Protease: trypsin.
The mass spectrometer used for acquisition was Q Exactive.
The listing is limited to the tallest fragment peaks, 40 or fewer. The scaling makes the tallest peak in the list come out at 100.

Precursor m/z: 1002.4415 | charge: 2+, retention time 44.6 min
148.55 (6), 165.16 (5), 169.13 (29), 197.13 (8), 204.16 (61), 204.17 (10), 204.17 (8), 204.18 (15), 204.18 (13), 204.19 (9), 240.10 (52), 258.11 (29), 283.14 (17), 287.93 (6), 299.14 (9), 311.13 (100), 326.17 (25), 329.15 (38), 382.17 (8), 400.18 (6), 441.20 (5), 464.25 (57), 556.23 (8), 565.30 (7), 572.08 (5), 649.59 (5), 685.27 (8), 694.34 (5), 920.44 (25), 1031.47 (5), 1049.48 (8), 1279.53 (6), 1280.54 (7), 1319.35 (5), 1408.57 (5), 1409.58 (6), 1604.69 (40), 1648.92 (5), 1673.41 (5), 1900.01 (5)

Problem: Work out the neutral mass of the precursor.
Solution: Taking the proton mass 1.00728 off the m/z and then multiplying by 2 gives 2002.868 Da.

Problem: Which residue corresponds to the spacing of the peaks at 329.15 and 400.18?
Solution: Taking the difference yields 71.03, in agreement with alanine (A), residue mass 71.04.

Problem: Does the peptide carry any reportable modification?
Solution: No.

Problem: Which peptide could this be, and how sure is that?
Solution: EQAAPVEDDEPEETPGYK (firm, 99%)

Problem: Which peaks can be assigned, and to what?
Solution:
- 464.25: y4
- 565.30: y5
- 694.34: y6
- 920.44: y8
- 1049.48: y9
- 1279.53: y11
- 1408.57: y12
- 1604.69: y14
- 258.11: b2
- 329.15: b3
- 400.18: b4
- 1031.47: y9-H2O
- 240.10: b2-H2O
- 311.13: b3-H2O
- 382.17: b4-H2O
- 169.13: int. PV-CO
- 197.13: int. PV
- 326.17: int. PVE
- 441.20: int. PVED
- 556.23: int. PVEDD
- 685.27: int. PVEDDE
- 1280.54: y11 isotope
- 1409.58: y12 isotope

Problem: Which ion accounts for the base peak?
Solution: The ion b3-H2O accounts for m/z 311.13: the first 3 residues (EQA), charge 1+ after loss of water.

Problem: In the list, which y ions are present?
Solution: y4, y5, y6, y8, y9, y11, y12 and y14.

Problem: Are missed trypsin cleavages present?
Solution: Count: 0.

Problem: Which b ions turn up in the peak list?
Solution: b2, b3 and b4.